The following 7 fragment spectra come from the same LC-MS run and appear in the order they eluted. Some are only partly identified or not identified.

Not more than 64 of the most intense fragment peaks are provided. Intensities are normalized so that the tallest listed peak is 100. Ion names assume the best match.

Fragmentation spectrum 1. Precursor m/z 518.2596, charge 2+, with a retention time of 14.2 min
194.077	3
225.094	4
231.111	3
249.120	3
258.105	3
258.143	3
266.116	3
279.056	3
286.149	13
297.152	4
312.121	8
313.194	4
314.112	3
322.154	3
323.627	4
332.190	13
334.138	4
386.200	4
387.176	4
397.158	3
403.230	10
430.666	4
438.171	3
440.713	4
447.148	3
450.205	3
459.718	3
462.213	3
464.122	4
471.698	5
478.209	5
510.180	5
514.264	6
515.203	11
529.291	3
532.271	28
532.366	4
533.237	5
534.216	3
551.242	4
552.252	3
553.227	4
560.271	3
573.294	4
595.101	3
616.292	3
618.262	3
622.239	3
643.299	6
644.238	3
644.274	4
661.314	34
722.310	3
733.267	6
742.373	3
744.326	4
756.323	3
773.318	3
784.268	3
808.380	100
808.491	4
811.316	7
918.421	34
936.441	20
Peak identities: 332.19: y_3 +GQK, 403.23: y_4 +A, 532.27: y_5 +E, 661.31: y_6 +E, 808.38: y_7 +F, 936.44: y_8 +Q, 258.14: y_2-NH3, 386.20: y_4-NH3, 514.26: y_5-H2O, 643.30: y_6-H2O, 322.15: y_6-H2O²⁺, 918.42: y_8-H2O, 459.72: y_8-H2O²⁺, 534.22: internal QFEE
Proposed peptide: VQFEEAGQK (99%)

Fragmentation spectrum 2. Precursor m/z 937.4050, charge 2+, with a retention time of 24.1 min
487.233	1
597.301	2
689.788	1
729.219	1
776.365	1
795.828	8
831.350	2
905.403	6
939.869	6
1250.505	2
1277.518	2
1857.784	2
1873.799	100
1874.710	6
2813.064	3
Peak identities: 597.30: y_4, 487.23: b_4, 1277.52: b_11, 689.79: b_12²⁺ +T, 905.40: prec-CH4SO²⁺, 1873.80: prec
Proposed peptide: RESNPTQSDM(+15.99)DTYWK (60%) / none of these (40%)

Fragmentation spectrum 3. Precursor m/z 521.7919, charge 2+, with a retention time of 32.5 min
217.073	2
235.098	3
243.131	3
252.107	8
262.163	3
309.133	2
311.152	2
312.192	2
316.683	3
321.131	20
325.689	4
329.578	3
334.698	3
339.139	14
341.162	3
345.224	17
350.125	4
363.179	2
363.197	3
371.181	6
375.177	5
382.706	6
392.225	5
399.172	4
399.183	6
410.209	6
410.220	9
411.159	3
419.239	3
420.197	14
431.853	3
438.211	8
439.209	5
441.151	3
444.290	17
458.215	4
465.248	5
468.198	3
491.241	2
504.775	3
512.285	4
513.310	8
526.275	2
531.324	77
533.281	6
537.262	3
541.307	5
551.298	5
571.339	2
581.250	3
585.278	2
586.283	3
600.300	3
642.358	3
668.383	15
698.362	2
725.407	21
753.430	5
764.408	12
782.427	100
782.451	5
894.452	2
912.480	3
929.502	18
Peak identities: 345.22: y_3 +LGR, 444.29: y_4 +V, 531.32: y_5 +S, 668.38: y_6 +H, 334.70: y_6²⁺, 725.41: y_7 +G, 782.43: y_8 +G, 929.50: y_9 +F, 465.25: y_9²⁺, 698.36: b_7, 513.31: y_5-H2O, 325.69: y_6-H2O²⁺, 764.41: y_8-H2O, 382.71: y_8-H2O²⁺, 912.48: y_9-NH3, 252.11: internal GGH, 339.14: internal GGHS
Proposed peptide: LFGGHSVLGR (99%)

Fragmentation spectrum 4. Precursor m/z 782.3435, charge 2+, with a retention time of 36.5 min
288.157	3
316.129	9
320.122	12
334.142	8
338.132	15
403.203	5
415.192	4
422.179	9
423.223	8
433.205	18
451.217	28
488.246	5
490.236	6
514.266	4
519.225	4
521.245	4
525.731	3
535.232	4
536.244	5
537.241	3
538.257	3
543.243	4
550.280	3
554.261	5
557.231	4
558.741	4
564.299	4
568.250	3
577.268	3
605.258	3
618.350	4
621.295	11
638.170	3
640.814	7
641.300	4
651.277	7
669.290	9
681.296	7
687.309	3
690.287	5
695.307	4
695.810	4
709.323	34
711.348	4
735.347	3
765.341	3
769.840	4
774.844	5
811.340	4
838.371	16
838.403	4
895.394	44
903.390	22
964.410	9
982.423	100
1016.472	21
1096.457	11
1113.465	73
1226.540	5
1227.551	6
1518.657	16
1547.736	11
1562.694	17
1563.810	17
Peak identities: 422.18: y_3 +SC(+57.02)R, 521.25: y_4 +V, 709.32: y_6 +ST, 838.37: y_7 +E, 895.39: y_8 +G, 982.42: y_9 +S, 1113.47: y_10 +M, 557.23: y_10²⁺, 1226.54: y_11 +L, 695.31: y_12²⁺ +Y, 338.13: b_3 +SSY, 451.22: b_4 +L, 669.29: b_6 +MS, 964.41: y_9-H2O, 1096.46: y_10-NH3, 605.26: y_11-NH3²⁺, 320.12: b_3-H2O, 433.21: b_4-H2O, 651.28: b_6-H2O, 423.22: a_4, 695.81: y_12²⁺ isotope, 1227.55: y_11 isotope
Proposed peptide: SSYLMSGESTVSC(+57.02)R (99%)

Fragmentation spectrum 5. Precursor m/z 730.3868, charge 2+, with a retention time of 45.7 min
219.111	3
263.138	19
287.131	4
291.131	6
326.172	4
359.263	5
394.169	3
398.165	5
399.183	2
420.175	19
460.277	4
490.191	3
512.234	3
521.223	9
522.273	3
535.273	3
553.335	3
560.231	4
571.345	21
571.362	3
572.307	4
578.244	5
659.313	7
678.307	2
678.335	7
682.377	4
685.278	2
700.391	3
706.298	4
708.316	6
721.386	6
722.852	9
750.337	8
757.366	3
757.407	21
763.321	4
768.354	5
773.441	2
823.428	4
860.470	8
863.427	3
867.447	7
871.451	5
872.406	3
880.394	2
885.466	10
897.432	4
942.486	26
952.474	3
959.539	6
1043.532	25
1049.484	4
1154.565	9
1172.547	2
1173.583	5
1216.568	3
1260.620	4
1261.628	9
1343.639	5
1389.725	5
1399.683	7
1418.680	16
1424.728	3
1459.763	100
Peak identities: 460.28: y_4, 773.44: y_7 +ALE, 860.47: y_8 +S, 959.54: y_9 +V, 1260.62: y_12 +GED, 871.45: b_9, 721.39: prec-H2O²⁺, 1459.76: prec
Proposed peptide: AKGEDVSALEAELK (90%)

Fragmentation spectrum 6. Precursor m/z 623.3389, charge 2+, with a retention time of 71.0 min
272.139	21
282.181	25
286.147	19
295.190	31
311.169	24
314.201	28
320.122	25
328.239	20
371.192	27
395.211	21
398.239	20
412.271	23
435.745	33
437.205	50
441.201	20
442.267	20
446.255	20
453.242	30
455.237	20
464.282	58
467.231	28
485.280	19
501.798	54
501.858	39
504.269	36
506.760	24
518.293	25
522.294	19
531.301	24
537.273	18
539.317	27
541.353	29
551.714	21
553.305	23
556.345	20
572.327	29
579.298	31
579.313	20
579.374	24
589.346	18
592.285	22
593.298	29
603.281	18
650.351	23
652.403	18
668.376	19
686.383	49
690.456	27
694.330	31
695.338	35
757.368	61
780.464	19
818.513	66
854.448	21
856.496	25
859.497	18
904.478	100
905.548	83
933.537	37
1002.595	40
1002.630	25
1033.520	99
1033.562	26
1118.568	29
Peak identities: 579.31: y_5, 904.48: y_8 +PLD, 1033.52: y_9 +E, 395.21: y_7-H2O²⁺
Proposed peptide: VIEPLDIGFDK (70%) / VLEPLDIGFDK (15%)
Leucine and isoleucine cannot be told apart here.
Another precursor seems to contribute: DEPSGALLFIGK (2+, m/z 623.84): 690.46: y_6, 818.51: y_8, 905.55: y_9, 1002.60: y_10

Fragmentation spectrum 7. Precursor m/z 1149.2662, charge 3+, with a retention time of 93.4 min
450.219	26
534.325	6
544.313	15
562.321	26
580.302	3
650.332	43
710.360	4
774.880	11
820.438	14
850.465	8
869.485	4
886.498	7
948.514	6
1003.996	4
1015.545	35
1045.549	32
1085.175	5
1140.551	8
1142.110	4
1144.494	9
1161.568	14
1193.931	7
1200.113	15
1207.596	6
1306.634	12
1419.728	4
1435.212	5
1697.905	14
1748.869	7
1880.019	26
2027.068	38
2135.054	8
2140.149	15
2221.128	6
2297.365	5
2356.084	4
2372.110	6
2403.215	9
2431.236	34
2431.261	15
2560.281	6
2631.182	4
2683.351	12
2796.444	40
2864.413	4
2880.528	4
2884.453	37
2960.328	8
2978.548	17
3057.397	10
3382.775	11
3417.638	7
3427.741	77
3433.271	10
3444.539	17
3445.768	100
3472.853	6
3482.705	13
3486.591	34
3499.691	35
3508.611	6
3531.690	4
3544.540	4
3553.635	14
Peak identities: 450.22: y_4, 650.33: y_6 +TV, 820.44: y_8 +GI, 1045.55: y_10 +PQ, 580.30: y_11²⁺ +N, 1306.63: y_12 +M(+15.99), 710.36: y_13²⁺ +I, 774.88: y_14²⁺ +E, 1748.87: y_16 +TV, 2431.24: y_23, 2560.28: y_24 +E, 2884.45: y_27 +PNL, 562.32: b_5, 886.50: b_8 +PNL, 1015.55: b_9 +E, 1697.91: b_16, 2027.07: b_19 +TVE, 2140.15: b_20 +I, 2683.35: b_25, 2796.44: b_26 +I, 1207.60: y_23-NH3²⁺, 544.31: b_5-H2O, 1880.02: b_18-H2O, 2978.55: b_28-H2O, 534.33: a_5, 3445.77: prec
Proposed peptide: IFSLTPNLEPLSQSGITVEIM(+15.99)NPQGITVSSEK (90%)

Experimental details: Digestion was done with trypsin. Source instrument: timsTOF Pro.